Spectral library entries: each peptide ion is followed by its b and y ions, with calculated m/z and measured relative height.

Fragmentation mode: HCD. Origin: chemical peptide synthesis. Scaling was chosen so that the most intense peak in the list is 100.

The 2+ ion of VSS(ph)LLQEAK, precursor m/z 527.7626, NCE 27
147.113(21) y(1)
187.108(59) b(2)
218.150(28) y(2)
294.671(6) y(5)²⁺
347.193(21) y(3)
354.106(10) b(3)
475.251(64) y(4)
478.228(10) y(8)²⁺
588.335(100) y(5)
701.419(37) y(6)
837.375(4) b(7)
868.418(69) y(7)
955.450(86) y(8)

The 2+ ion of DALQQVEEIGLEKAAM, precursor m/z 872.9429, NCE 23
150.058(12) y(1)
187.071(9) b(2)
221.095(20) y(2)
292.133(9) y(3)
300.155(27) b(3)
420.228(30) y(4)
428.214(25) b(4)
549.270(27) y(5)
556.273(30) b(5)
655.341(44) b(6)
659.340(2) y(12)²⁺
662.354(11) y(6)
719.376(75) y(7)
723.369(28) y(13)²⁺
727.380(14) b(13)²⁺
762.899(80) b(14)²⁺
779.911(19) y(14)²⁺
784.384(23) b(7)
798.417(100) b(15)²⁺
832.460(22) y(8)
913.426(25) b(8)
961.502(19) y(9)
1026.510(41) b(9)
1083.532(11) b(10)
1090.545(44) y(10)
1189.613(25) y(11)
1196.616(12) b(11)
1317.672(16) y(12)
1325.658(8) b(12)
1445.730(3) y(13)
1524.790(3) b(14)

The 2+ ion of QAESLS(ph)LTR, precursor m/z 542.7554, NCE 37
175.119(100) y(1)
200.103(23) b(2)
276.167(52) y(2)
329.146(9) b(3)
389.251(40) y(3)
556.249(19) y(4)
756.365(12) y(6)

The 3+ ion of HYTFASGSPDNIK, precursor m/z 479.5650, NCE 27
147.113(7) y(1)
260.197(2) y(2)
275.126(2) b(4)²⁺
293.663(49) y(5)²⁺
301.130(18) b(2)
310.645(5) b(5)²⁺
337.179(11) y(6)²⁺
354.161(4) b(6)²⁺
374.240(6) y(3)
402.177(14) b(3)
409.206(2) y(8)²⁺
426.188(2) b(8)²⁺
489.267(8) y(4)
532.228(4) b(10)²⁺
549.246(45) b(4)
586.320(100) y(5)
620.283(44) b(5)
673.352(17) y(6)
707.315(7) b(6)
730.373(28) y(7)
764.336(20) b(7)
817.405(20) y(8)
851.368(3) b(8)
888.442(2) y(9)

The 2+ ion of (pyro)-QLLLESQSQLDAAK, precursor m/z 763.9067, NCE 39
147.113(95) y(1)
218.150(32) y(2)
225.123(23) b(2)
289.187(50) y(3)
338.207(100) b(3)
404.214(56) y(4)
451.292(14) b(4)
517.298(40) y(5)
645.357(10) y(6)
732.389(44) y(7)
860.447(6) y(8)
947.479(39) y(9)
1076.522(18) y(10)

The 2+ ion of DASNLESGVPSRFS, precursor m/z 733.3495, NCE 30
187.071(12) b(2)
253.118(2) y(2)
274.103(6) b(3)
388.146(8) b(4)
409.219(2) y(3)
496.251(3) y(4)
501.230(16) b(5)
593.304(100) y(5)
630.273(3) b(6)
692.373(6) y(6)
749.394(21) y(7)
774.326(3) b(8)
836.426(44) y(8)
873.395(2) b(9)
965.469(38) y(9)
1078.553(9) y(10)
1192.596(3) y(11)
1279.628(2) y(12)

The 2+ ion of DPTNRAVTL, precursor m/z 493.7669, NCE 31
132.102(36) y(1)
213.087(19) b(2)
233.150(100) y(2)
292.643(9) b(5)²⁺
314.135(5) b(3)
328.162(22) b(6)²⁺
377.696(13) b(7)²⁺
428.220(8) b(8)²⁺
436.253(19) y(8)²⁺
559.356(7) y(5)
584.279(7) b(5)
655.316(29) b(6)
673.399(28) y(6)
754.384(63) b(7)
774.447(54) y(7)
855.432(19) b(8)

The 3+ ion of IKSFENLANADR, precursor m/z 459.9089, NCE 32
175.119(36) y(1)
242.186(6) b(2)
290.146(8) y(2)
303.168(2) b(5)²⁺
329.218(2) b(3)
360.190(4) b(6)²⁺
361.183(20) y(3)
416.732(1) b(7)²⁺
475.226(100) y(4)
546.263(78) y(5)
605.329(5) b(5)
632.818(3) y(11)²⁺
659.347(7) y(6)
719.372(28) b(6)
773.390(6) y(7)
832.456(9) b(7)
902.433(2) y(8)
1049.501(1) y(9)
1136.533(1) y(10)

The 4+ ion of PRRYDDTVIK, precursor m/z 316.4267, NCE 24
147.113(29) y(1)
180.136(1) y(3)²⁺
230.122(4) b(5)³⁺
260.197(36) y(2)
268.465(2) b(6)³⁺
302.147(4) b(7)³⁺
344.680(16) b(5)²⁺
359.265(7) y(3)
402.193(100) b(6)²⁺
452.717(55) b(7)²⁺
502.251(2) b(8)²⁺